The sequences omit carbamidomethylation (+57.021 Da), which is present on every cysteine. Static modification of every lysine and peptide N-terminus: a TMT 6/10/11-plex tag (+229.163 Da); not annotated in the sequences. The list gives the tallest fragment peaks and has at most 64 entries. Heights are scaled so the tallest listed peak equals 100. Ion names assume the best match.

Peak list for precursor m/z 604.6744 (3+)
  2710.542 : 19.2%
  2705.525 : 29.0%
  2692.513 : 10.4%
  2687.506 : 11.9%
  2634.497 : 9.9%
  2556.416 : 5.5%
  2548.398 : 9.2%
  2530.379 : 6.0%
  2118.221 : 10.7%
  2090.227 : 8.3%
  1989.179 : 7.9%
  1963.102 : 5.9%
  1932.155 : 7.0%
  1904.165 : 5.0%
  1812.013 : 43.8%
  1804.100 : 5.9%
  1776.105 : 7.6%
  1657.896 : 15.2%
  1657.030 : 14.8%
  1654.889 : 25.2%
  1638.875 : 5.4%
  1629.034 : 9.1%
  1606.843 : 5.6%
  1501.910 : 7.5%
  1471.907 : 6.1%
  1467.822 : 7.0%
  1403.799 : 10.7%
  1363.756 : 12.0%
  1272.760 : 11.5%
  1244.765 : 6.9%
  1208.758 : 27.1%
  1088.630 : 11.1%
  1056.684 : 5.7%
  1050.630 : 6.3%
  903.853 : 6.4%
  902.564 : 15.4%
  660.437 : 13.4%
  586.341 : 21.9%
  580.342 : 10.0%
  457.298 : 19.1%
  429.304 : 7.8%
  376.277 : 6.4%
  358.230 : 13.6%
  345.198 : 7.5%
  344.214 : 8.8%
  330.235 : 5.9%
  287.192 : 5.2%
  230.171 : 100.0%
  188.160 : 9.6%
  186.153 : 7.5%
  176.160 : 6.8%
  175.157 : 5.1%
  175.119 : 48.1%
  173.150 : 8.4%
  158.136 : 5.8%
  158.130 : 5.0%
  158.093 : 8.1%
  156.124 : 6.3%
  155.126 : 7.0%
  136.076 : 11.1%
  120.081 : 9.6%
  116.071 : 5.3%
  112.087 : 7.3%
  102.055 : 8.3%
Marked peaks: {"y1 +R": 175.119, "y10": 1467.822, "b1 +D": 345.198, "b6++": 580.342, "b7 +L": 1272.760, "b8 +M": 1403.799, "y1-NH3": 158.093, "a7": 1244.765, "precursor": 1812.013, "E immonium": 102.055, "R-NH3 immonium": 112.087, "Y immonium": 136.076, "tag ion": 230.171}
Top hit: DQEKLSLMYAR
Assignment confidence: 90%
Modifications: only the fixed ones; Mass error: -0.2 ppm; Explained intensity: 35%; Bonds covered: 5 of 10; Protein match: DNA-dependent protein kinase catalytic subunit (PRKDC, P78527); Measured neutral mass: 1811.001 Da

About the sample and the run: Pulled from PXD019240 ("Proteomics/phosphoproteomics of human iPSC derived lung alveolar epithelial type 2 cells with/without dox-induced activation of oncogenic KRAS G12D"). Organism(s): Homo sapiens. Sample conditions: strain: iPSC line with NKX2-1 GFP and SFTPC tdTomato reporters; material: iPSC-derived alveolar epithelial type 2 cells; genotype: doxycycline-inducible KRAS G12D in AAVS1; extract: whole proteome; tmt mix: doxycycline vs vehicle. Digestion protease: trypsin. Which instrument? Q Exactive HF-X. Fragment peaks have been charge-reduced to 1+ wherever their charge could be determined.